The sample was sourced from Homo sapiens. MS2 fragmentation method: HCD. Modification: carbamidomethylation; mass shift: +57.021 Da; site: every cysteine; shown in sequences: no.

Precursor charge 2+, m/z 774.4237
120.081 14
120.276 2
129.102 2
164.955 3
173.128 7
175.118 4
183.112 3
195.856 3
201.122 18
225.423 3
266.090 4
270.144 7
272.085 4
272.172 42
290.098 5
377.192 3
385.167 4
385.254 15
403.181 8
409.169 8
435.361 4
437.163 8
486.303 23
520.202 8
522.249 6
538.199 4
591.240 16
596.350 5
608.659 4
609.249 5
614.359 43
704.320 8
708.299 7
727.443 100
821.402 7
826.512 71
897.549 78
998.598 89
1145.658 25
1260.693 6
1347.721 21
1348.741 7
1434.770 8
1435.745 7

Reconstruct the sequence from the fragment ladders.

A precursor at m/z 774.4237 with charge 2+ means a neutral mass of 1546.833 Da.

y ladder from the C-terminus, baseline water + proton = 19.018:
y1 175.118: +156.100 = R
y2 272.172: +97.054 = P
y3 385.254: +113.082 = L/I
y4 486.303: +101.049 = T
y5 614.359: +128.056 = Q
y6 727.443: +113.084 = L/I
y7 826.512: +99.069 = V
y8 897.549: +71.037 = A
y9 998.598: +101.049 = T
y10 1145.658: +147.060 = F
y11 1260.693: +115.035 = D
y12 1347.721: +87.028 = S
Gap between the last y ion and the whole peptide (MH+): 200.12 = a gap that could be L/I + S, or T + V

b series, N-terminal end first, starting from the mass of a proton (1.007):
b2 201.122: +200.115 = a gap that could be L/I + S, or T + V
b4 403.181: +202.059 = a gap that could be A + M, or D + S
b? 821.402: +418.221 = an open gap

So far the sequence reads (200.115 Da)SDFTAVLQTLPR, with masses in place of the unread parts. Leu and Ile weigh the same, so both are written L.

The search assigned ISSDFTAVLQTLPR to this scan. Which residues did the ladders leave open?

200.115 Da is IS, whose residues add up to 200.116.
The peptide's calculated mass is 1546.836 Da.

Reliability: confident, 99%
What each peak is: 120.081 (F immonium), 173.128 (a2), 175.118 (y1), 183.112 (b2-H2O), 201.122 (b2), 270.144 (b3-H2O), 272.085 (internal SSD-H2O), 272.172 (y2), 290.098 (internal SSD), 385.167 (b4-H2O), 385.254 (y3), 403.181 (b4), 437.163 (internal SSDF), 486.303 (y4), 596.350 (y5-H2O), 614.359 (y5), 704.320 (b7-H2O), 727.443 (y6), 821.402 (b8), 826.512 (y7), 897.549 (y8), 998.598 (y9), 1145.658 (y10), 1260.693 (y11), 1347.721 (y12)